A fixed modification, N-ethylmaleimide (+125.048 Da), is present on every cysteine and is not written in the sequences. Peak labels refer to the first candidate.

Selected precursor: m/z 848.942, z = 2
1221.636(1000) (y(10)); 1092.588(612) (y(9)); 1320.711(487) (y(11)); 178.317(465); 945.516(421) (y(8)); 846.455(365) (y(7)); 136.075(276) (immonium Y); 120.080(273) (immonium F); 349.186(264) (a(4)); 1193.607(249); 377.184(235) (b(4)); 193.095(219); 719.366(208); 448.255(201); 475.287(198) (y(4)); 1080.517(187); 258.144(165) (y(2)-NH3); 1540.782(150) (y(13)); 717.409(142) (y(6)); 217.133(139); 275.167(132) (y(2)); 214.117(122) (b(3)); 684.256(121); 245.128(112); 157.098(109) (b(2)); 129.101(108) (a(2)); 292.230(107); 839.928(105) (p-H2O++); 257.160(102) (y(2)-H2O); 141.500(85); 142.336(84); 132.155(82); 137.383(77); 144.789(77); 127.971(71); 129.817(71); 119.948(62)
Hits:
#1 GVGYVEFVELETVQK (secure)
Formula: C78H121N17O25; Monoisotopic mass: 1695.8720 Da; Explained intensity: 67%; Bond coverage: 10 of 14; Neutral mass: 1695.869 Da; Order not fixed by the main ion series: G1-V2, L10-E11, T12-V13, Q14-K15

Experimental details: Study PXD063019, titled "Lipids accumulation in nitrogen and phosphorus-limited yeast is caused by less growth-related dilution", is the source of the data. Species listed for the study: Yarrowia lipolytica and Rhodotorula toruloides. Sample conditions: strain: IFO0880; material: cells; method: label-free data-dependent acquisition, Orbitrap Fusion Lumos. Enzymatic digestion was performed using trypsin. Fragmentation by HCD.